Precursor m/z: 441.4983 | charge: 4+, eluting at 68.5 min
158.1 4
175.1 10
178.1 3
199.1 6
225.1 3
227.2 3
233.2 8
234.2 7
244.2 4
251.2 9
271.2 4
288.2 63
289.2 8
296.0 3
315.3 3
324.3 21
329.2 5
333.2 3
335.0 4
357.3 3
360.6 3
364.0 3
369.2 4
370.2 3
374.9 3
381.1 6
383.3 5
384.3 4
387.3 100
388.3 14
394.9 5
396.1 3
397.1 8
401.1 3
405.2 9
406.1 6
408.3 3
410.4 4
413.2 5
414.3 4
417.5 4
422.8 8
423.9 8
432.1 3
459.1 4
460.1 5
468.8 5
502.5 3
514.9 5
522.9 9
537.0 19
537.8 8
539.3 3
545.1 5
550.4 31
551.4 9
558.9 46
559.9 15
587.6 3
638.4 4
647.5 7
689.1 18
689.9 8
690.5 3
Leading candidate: C(cam)LKVGMLKEGM(ox)LVLR
How sure: 90%
Other possibilities: C(cam)LKVGM(ox)LKEGMLVLR (5%)
Same sequence; the site is what is uncertain.
Modified residues: carbamidomethylation on C1 and oxidation on M11
Elemental formula: C76H139N21O20S3
Calculated mass: 1761.9667 Da
Share of listed intensity explained: 47%
Bond coverage: 4 of 14
From protein: Nuclear receptor domain-containing protein (JEQ12_003558, A0A836CYB7)
Species: Ovis aries
Labelled peaks for the first candidate:
158.1 4 ?
175.1 10 y1
178.1 3 ?
199.1 6 ?
225.1 3 ?
227.2 3 ?
233.2 8 ?
234.2 7 ?
244.2 4 ?
251.2 9 ?
271.2 4 ?
288.2 63 y2
289.2 8 ?
296.0 3 ?
315.3 3 ?
324.3 21 y5++
329.2 5 ?
333.2 3 ?
335.0 4 ?
357.3 3 ?
360.6 3 ?
364.0 3 ?
369.2 4 ?
370.2 3 ?
374.9 3 ?
381.1 6 ?
383.3 5 ?
384.3 4 ?
387.3 100 y3
388.3 14 y3 isotope
394.9 5 ?
396.1 3 ?
397.1 8 ?
401.1 3 ?
405.2 9 ?
406.1 6 ?
408.3 3 ?
410.4 4 ?
413.2 5 ?
414.3 4 ?
417.5 4 ?
422.8 8 ?
423.9 8 ?
432.1 3 ?
459.1 4 ?
460.1 5 ?
468.8 5 ?
502.5 3 ?
514.9 5 ?
522.9 9 ?
537.0 19 ?
537.8 8 ?
539.3 3 ?
545.1 5 ?
550.4 31 ?
551.4 9 ?
558.9 46 b10++
559.9 15 ?
587.6 3 ?
638.4 4 ?
647.5 7 y5
689.1 18 b12++
689.9 8 ?
690.5 3 ?

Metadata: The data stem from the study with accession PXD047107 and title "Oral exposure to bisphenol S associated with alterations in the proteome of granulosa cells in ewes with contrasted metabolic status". Source organism: Ovis aries. The peptides result from digestion with trypsin. Measurements were performed with LTQ Orbitrap Velos as the instrument. Fragment masses are of low resolution, good to about 0.5 m/z.